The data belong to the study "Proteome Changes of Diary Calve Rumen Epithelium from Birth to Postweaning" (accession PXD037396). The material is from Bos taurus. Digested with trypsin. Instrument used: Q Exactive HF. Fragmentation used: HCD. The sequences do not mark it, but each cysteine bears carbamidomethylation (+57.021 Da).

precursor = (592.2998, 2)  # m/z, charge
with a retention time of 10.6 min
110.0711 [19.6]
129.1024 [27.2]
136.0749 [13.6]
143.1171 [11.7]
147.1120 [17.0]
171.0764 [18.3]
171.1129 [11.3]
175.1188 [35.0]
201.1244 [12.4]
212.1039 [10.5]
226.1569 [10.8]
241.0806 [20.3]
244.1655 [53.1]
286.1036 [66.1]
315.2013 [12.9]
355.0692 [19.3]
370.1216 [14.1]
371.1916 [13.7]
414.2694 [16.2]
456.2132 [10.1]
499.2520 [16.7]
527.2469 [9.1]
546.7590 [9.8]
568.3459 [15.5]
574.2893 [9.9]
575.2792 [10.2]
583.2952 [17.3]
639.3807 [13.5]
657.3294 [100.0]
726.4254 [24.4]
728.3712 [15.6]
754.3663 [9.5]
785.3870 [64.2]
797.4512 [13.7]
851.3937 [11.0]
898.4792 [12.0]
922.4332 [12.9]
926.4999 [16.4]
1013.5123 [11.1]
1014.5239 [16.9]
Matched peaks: 129.1024 y1-18 | 147.1120 y1 | 226.1569 y2-18 | 241.0806 b2-17 | 244.1655 y2 | 315.2013 y3 | 370.1216 b3-17 | 414.2694 y4 | 568.3459 y6 | 583.2952 p-18^2+ | 639.3807 y7 | 726.4254 y8 | 797.4512 y9 | 851.3937 b9-18 | 922.4332 b10-18 | 926.4999 y10
Candidate: QEEASAGPVAPK, very high
Theoretical neutral mass: 1182.5881 Da
Precursor error: -2.5 ppm
Matched intensity: 36%
Bonds covered: 9 of 11
Source protein: Vasodilator-stimulated phosphoprotein (VASP, Q2TA49)
Organism: Bos taurus
Neutral mass: 1182.585 Da